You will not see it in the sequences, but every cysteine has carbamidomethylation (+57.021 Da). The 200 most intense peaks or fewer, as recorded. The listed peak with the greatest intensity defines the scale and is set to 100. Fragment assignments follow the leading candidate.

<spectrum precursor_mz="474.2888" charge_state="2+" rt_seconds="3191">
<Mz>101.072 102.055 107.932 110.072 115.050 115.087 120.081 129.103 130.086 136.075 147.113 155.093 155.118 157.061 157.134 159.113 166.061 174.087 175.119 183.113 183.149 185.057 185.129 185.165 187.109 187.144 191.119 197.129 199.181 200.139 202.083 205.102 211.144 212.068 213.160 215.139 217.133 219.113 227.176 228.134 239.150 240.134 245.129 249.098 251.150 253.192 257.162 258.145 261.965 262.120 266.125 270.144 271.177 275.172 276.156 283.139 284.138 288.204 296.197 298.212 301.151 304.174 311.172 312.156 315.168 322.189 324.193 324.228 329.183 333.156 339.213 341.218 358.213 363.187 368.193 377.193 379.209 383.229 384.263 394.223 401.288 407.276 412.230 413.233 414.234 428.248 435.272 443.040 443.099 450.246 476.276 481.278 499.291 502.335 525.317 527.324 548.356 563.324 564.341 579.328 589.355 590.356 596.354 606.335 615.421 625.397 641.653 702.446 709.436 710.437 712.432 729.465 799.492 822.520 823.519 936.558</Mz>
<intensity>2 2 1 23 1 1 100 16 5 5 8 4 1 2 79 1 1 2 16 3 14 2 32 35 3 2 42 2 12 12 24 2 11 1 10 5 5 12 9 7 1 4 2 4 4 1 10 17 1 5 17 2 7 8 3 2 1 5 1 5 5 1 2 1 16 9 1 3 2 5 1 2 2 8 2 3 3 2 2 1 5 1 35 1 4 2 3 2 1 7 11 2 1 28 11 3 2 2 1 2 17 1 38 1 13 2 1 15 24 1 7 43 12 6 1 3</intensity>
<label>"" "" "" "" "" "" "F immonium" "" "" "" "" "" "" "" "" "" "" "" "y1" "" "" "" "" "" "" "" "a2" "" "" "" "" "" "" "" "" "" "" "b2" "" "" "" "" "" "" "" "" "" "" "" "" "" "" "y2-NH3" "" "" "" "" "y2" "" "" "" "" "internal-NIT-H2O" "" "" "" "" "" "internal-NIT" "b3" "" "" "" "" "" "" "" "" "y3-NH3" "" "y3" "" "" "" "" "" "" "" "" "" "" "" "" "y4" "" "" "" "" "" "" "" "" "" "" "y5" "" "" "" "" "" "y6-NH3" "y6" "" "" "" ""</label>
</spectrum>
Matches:
1. AFNITIIR: high
Modifications: none
Molecular formula: C44H74N12O11
Explained intensity: 29%
Bonds covered: 6 of 7
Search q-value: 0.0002
Order not fixed by the main ion series: A1-F2
Probable second peptide in the scan: ALLVSNLIAIHQK, 3+, precursor 473.96. Ions: y1 147.113; b2 185.129; y2 275.172; b3 298.212; y3 412.230; y4 525.317; y5 596.354; y6 709.436; y7 822.520; y8 936.558

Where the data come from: Sample conditions: material: cell pellet. The digest was prepared with trypsin. The mass spectrometer used for acquisition was Q Exactive.